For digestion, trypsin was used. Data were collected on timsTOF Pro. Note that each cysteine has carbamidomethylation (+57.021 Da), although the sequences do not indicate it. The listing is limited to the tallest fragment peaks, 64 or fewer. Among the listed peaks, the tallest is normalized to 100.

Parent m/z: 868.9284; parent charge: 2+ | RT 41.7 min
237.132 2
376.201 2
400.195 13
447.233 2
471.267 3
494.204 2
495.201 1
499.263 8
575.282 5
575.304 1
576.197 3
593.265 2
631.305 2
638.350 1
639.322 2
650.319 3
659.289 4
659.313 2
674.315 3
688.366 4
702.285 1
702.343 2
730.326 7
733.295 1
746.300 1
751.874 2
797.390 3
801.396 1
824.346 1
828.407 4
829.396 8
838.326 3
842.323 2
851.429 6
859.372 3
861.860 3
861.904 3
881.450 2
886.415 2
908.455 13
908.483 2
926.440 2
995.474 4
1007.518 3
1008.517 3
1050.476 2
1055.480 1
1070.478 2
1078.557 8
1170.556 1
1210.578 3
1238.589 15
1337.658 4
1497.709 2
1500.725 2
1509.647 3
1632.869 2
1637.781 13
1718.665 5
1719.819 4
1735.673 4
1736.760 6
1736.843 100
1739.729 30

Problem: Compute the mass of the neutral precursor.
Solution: Taking the proton mass 1.00728 off the m/z and then multiplying by 2 gives 1735.842 Da.

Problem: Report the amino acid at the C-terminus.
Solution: Arginine (R)

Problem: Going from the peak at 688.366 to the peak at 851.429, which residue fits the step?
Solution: Gap: 163.063 | Match: tyrosine (Y) | Residue mass: 163.063

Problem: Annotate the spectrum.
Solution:
376.201,y4
447.233,y5
575.282,y6
688.366,y7
851.429,y8
908.455,y9
1007.518,y10
1078.557,y11
1238.589,y12
1337.658,y13
1500.725,y14
1637.781,y15
237.132,b2
400.195,b3
499.263,b4
659.289,b5
730.326,b6
829.396,b7
886.415,b8
471.267,a4
1736.843,precursor
494.204,YVCA internal
1008.517,y10 M+1

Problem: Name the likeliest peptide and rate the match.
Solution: VHYVCAVGYIQAGGSR
Estimated confidence: secure

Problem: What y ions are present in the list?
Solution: y4, y5, y6, y7, y8, y9, y10, y11, y12, y13, y14 and y15.

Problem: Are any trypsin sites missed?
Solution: Zero.

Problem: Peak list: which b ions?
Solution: b2, b3, b4, b5, b6, b7 and b8.

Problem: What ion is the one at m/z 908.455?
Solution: The peak at m/z 908.455 belongs to y9, i.e. the last 9 residues (GYIQAGGSR), charge 1+.